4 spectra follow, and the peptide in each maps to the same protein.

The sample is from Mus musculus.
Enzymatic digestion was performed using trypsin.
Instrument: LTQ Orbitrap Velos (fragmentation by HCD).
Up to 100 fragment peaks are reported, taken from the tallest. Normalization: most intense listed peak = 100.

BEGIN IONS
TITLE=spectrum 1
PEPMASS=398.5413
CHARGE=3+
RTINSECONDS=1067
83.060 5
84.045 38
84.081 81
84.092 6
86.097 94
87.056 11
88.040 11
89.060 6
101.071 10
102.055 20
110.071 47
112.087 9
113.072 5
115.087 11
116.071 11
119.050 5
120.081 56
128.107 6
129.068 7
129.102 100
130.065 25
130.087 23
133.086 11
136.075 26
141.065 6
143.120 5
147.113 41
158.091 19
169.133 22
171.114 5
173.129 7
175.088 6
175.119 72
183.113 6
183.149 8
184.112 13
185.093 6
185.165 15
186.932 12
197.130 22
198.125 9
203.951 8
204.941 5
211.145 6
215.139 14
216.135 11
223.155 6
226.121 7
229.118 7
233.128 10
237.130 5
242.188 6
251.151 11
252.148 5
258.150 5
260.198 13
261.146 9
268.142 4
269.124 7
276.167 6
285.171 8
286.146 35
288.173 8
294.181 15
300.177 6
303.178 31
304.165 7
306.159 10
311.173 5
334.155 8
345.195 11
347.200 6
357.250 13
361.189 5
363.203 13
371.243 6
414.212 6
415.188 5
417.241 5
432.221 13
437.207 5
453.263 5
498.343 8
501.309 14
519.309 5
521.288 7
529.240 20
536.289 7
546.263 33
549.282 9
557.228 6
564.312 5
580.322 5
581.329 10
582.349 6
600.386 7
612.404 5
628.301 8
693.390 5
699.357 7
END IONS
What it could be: {"SKFWVNEQR": "confident"}
Peak identities: 175.119 [y1 +R], 303.178 [y2 +Q], 432.221 [y3 +E], 546.263 [y4 +N], 216.135 [b2 +SK], 363.203 [b3 +F], 549.282 [b4 +W], 158.091 [y1-NH3], 414.212 [y3-H2O], 529.240 [y4-NH3], 628.301 [y5-NH3], 198.125 [b2-H2O], 345.195 [b3-H2O], 521.288 [a4], 84.045 [imm(E-H2O)], 84.081 [imm(K-NH3)], 87.056 [imm(N)], 101.071 [imm(Q)], 102.055 [imm(E)], 112.087 [imm(R-NH3)], 120.081 [imm(F)]

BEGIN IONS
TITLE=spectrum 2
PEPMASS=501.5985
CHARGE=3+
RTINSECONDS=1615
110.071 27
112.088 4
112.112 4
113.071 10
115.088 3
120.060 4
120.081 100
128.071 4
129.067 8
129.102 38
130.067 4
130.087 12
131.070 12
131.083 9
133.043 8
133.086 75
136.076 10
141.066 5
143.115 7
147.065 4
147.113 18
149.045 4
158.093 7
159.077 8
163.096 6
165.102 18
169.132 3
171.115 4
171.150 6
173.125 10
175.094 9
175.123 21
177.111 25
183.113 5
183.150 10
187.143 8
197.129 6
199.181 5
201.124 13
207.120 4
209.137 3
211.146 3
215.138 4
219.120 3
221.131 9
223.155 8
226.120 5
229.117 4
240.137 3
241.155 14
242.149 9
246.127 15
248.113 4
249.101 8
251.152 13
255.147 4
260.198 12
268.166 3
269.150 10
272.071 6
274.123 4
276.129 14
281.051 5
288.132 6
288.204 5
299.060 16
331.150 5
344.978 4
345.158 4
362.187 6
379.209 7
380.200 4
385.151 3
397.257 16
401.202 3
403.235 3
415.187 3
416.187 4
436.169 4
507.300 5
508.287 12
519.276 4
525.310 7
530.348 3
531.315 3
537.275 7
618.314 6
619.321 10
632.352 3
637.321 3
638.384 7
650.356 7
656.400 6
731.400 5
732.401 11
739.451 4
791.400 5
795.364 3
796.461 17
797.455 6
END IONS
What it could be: {"GTFQC(+57.02)LGTIQHLK": "confident"}
Peak identities: 147.113 [y1 +K], 260.198 [y2 +L], 397.257 [y3 +H], 525.310 [y4 +Q], 739.451 [y6 +TI], 796.461 [y7 +G], 159.077 [b2 +GT], 129.102 [y1-H2O], 130.087 [y1-NH3], 508.287 [y4-NH3], 141.066 [b2-H2O], 288.132 [b3-H2O], 416.187 [b4-H2O], 131.083 [a2], 379.209 [internal-IQH], 436.169 [internal-FQC(+57.02)], 110.071 [imm(H)], 120.081 [imm(F)], 133.043 [imm(C(cam))]

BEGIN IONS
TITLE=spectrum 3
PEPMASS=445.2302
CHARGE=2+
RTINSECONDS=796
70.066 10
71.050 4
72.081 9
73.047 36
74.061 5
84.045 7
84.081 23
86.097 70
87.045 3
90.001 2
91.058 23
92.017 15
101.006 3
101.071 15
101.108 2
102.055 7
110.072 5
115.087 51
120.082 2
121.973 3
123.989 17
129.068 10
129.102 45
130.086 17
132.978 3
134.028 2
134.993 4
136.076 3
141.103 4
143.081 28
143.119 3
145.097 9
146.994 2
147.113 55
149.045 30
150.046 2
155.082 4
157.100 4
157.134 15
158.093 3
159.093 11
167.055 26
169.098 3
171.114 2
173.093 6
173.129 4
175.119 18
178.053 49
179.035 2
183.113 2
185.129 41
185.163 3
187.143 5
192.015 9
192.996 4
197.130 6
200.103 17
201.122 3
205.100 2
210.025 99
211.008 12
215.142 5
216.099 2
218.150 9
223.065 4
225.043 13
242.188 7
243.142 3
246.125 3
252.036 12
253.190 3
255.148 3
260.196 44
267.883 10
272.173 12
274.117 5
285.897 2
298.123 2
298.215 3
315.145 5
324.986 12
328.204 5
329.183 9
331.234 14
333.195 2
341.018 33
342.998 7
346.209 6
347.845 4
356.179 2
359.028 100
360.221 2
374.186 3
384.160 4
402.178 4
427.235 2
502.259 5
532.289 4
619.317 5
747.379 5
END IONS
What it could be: {"AAGASWQAK": "confident"}
Peak identities: 147.113 [y1 +K], 218.150 [y2 +A], 346.209 [y3 +Q], 532.289 [y4 +W], 619.317 [y5 +S], 747.379 [y7 +GA], 143.081 [b2 +AA], 200.103 [b3 +G], 129.102 [y1-H2O], 130.086 [y1-NH3], 201.122 [y2-NH3], 329.183 [y3-NH3], 115.087 [a2], 84.045 [imm(Q-NH3)], 84.081 [imm(K-NH3)], 101.071 [imm(Q)], 101.108 [imm(K)], 159.093 [imm(W)]

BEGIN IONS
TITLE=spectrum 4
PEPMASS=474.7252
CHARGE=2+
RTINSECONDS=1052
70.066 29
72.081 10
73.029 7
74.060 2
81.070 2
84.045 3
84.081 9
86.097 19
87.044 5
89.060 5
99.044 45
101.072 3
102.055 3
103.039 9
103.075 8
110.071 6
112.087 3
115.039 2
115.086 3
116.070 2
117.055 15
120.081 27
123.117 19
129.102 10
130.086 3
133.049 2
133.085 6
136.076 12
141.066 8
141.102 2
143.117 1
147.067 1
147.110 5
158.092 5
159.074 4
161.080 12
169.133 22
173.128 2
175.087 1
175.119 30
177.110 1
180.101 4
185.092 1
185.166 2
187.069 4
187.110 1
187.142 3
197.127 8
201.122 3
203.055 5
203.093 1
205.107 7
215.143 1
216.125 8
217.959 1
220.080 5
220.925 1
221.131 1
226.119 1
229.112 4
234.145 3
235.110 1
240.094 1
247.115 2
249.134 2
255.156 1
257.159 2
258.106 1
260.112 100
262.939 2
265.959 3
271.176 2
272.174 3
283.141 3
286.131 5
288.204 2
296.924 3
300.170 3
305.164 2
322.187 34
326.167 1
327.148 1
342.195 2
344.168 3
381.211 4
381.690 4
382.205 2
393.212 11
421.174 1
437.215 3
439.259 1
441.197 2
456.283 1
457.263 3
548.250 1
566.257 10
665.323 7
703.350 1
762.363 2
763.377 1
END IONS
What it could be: {"ADPVEDFR": "confident"}
Peak identities: 175.119 [y1 +R], 322.187 [y2 +F], 437.215 [y3 +D], 566.257 [y4 +E], 665.323 [y5 +V], 762.363 [y6 +P], 381.690 [y6^2+], 187.069 [b2 +AD], 158.092 [y1-NH3], 305.164 [y2-NH3], 548.250 [y4-H2O], 159.074 [a2], 441.197 [internal-DPVE], 70.066 [imm(P)], 72.081 [imm(V)], 84.045 [imm(E-H2O)], 102.055 [imm(E)], 112.087 [imm(R-NH3)], 120.081 [imm(F)]

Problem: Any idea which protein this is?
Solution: Retinal-specific phospholipid-transporting ATPase ABCA4 (Abca4, O35600).